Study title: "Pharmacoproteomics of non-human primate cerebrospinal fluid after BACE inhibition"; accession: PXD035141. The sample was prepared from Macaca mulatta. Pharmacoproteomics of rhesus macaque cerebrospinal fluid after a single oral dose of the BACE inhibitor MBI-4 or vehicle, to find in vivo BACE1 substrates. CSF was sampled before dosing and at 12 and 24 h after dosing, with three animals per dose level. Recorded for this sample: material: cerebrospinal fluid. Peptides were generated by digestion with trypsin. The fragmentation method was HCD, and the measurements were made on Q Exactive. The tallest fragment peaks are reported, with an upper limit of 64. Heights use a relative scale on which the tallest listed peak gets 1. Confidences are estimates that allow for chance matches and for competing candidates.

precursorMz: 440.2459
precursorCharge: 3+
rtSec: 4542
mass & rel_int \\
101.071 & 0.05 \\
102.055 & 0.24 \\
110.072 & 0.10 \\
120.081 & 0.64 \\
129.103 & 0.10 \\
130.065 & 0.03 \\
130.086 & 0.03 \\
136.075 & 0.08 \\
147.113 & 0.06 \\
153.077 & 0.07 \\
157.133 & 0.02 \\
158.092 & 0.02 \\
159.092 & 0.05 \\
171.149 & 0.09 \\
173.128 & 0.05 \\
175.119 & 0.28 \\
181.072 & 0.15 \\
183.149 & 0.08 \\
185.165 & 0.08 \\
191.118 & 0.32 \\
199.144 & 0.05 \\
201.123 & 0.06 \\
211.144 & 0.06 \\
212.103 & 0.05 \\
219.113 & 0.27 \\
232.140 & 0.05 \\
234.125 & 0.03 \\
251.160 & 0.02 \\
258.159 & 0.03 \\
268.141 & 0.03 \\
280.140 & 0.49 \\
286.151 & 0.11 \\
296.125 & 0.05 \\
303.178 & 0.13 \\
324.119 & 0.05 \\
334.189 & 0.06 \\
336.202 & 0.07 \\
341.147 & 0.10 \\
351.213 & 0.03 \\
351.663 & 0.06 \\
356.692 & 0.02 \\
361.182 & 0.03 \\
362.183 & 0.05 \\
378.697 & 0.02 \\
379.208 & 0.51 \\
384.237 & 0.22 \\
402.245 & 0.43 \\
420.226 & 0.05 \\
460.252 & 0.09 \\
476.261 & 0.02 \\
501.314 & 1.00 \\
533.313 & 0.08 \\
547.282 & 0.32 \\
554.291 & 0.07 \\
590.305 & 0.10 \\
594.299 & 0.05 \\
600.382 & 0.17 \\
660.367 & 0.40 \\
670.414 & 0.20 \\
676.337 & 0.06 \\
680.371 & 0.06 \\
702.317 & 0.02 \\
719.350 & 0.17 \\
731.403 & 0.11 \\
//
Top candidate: [+43.0058]-HVVPNEVVVQR
Confidence: 80%
Labelled peaks: 101.071 = Imm-Q, 102.055 = Imm-E, 110.072 = Imm-H, 153.077 = a1, 158.092 = y1-NH3, 171.149 = internal VV-CO, 175.119 = y1, 181.072 = b1, 199.144 = internal VV, 212.103 = internal PN, 251.160 = y4^2, 280.140 = b2, 286.151 = y2-NH3, 303.178 = y2, 341.147 = internal PNE, 351.213 = a3, 351.663 = b6-NH3^2, 379.208 = b3, 384.237 = y3-H2O, 402.245 = y3, 476.261 = b4, 501.314 = y4, 590.305 = b5, 600.382 = y5, 702.317 = b6-NH3, 719.350 = b6